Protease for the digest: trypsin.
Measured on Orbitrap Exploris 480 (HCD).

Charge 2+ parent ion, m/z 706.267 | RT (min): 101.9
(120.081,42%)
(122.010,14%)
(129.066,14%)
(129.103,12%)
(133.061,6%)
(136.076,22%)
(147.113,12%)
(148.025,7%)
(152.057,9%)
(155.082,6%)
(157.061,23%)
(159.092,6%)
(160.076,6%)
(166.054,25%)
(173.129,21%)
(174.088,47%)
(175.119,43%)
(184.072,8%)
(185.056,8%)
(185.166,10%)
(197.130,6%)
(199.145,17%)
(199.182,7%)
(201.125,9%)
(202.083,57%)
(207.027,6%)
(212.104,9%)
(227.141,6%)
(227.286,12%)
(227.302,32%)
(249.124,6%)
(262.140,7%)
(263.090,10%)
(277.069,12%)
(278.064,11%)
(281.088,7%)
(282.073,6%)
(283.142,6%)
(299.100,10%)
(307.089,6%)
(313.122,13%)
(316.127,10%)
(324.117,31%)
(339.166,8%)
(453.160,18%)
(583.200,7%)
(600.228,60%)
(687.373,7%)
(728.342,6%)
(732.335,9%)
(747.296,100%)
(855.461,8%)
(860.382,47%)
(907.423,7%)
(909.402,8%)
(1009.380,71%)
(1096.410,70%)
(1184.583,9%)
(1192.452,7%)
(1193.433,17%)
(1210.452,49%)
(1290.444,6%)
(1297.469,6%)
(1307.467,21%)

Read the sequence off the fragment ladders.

For the precursor at m/z 706.267 in charge state 2+, the neutral mass is 1410.519 Da.

y series, read from the C-terminus, beginning at water plus a proton (19.018):
y1 175.119: +156.101 = R
y2 324.117: +148.998 = C(+45.99)
y3 453.160: +129.043 = E
y4 600.228: +147.068 = F
y5 747.296: +147.068 = F
y6 860.382: +113.086 = L/I
y7 1009.380: +148.998 = C(+45.99)
y8 1096.410: +87.030 = S
y9 1210.452: +114.042 = N
From the last y ion up to MH+: 201.07 = a gap that fits N + S (order open)

Stepping through the b ions from the N-terminus, beginning from a proton (1.007):
b2 202.083: +201.076 = a gap that fits N + S (order open)
b3 316.127: +114.044 = N

Reading, N- to C-terminus: <gap 201.076>NSC[+45.9877]LFFEC[+45.9877]R (unresolved stretches are given as masses). Mass does not tell L from I, so L stands for either.

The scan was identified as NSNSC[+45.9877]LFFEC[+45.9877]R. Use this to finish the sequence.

201.076 = NS (calculated 201.075)
Peptide mass: 1410.519 Da (calculated).

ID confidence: 99%
Ion assignments: 120.081 is imm. F | 174.088 is a2 | 175.119 is y1 | 184.072 is b2-H2O | 185.056 is b2-NH3 | 202.083 is b2 | 263.090 is int. C[+45.9877]L | 299.100 is b3-NH3 | 307.089 is y2-NH3 | 316.127 is b3 | 324.117 is y2 | 453.160 is y3 | 583.200 is y4-NH3 | 600.228 is y4 | 747.296 is y5 | 860.382 is y6 | 1009.380 is y7 | 1096.410 is y8 | 1192.452 is y9-H2O | 1193.433 is y9-NH3 | 1210.452 is y9